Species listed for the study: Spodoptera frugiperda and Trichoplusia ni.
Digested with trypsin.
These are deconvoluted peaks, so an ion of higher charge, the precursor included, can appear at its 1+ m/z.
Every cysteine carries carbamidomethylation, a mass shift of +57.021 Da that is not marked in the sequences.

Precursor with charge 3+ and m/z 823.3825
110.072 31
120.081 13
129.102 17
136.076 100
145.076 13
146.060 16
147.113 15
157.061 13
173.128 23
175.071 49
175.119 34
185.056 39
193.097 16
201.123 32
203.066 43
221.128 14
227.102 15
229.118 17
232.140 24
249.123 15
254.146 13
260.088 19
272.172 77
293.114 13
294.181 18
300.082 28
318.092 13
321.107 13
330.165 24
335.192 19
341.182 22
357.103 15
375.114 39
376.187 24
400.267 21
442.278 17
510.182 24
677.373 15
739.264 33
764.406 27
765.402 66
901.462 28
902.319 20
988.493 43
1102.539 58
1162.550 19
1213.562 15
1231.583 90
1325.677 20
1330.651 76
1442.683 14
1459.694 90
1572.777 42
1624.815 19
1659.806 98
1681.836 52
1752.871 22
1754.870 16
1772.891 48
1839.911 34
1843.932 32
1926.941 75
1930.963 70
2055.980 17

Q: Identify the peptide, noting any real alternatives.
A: DSDGYSALSIEVENSHSNYKPR
Certainty: firm, 99%

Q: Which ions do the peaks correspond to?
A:
110.072  imm(H)
136.076  imm(Y)
173.128  int(LS-CO)
175.071  a2
175.119  y1
185.056  b2-H2O
201.123  int(LS)
203.066  b2
229.118  int(EV)
260.088  int(SDG)
272.172  y2
300.082  b3-H2O
318.092  b3
330.165  int(SIE)
357.103  b4-H2O
375.114  b4
400.267  y3
677.373  y5
764.406  y6
901.462  y7
988.493  y8
1102.539  y9
1213.562  y10-H2O
1231.583  y10
1330.651  y11
1459.694  y12
1572.777  y13
1659.806  y14
1754.870  y15-H2O
1772.891  y15
1843.932  y16
1930.963  y17